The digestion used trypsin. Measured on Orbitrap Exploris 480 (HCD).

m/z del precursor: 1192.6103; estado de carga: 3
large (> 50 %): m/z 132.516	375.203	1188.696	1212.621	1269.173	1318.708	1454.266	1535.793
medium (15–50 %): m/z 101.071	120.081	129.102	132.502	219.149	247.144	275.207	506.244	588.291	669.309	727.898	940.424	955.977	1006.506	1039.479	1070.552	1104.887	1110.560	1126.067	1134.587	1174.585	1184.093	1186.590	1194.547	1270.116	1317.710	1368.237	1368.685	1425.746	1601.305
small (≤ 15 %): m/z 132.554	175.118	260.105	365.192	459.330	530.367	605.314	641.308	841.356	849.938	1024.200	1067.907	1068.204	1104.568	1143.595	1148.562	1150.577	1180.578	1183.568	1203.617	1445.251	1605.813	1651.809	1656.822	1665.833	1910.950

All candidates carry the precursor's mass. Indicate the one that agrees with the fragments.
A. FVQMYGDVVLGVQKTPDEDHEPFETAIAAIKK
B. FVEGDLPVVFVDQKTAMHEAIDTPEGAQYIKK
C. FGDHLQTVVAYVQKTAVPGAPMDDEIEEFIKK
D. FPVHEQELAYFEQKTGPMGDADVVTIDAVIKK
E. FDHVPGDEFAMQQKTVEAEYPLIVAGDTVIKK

A fits best. Matches (b and y ions) = 27 for A, 2 for B, 2 for C, 1 for D and 1 for E.

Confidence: almost certain, 99%
Identified fragments: y2 = 275.207, y4 = 459.330, y5 = 530.367, y11 = 1188.696, y13++ = 727.898, y15++ = 849.938, y17 = 1910.950, y17++ = 955.977, y18++ = 1006.506, y19++ = 1070.552, y20++ = 1134.587, y22++ = 1212.621, y23++ = 1269.173, y24++ = 1318.708, y25++ = 1368.237, y26++ = 1425.746, y27++ = 1454.266, y28++ = 1535.793, y29++ = 1601.305, y30+++ = 1110.560, b2 = 247.144, b3 = 375.203, b4 = 506.244, b5 = 669.309, b7 = 841.356, b8 = 940.424, b9 = 1039.479, b21++ = 1194.547, y1-H2O = 129.102, y20-NH3++ = 1126.067, y22-H2O++ = 1203.617, y27-H2O++ = 1445.251, y30-NH3++ = 1656.822, a2 = 219.149, a5 = 641.308, prec-H2O+++ = 1186.590, int QM = 260.105, Imm-Q = 101.071, Imm-F = 120.081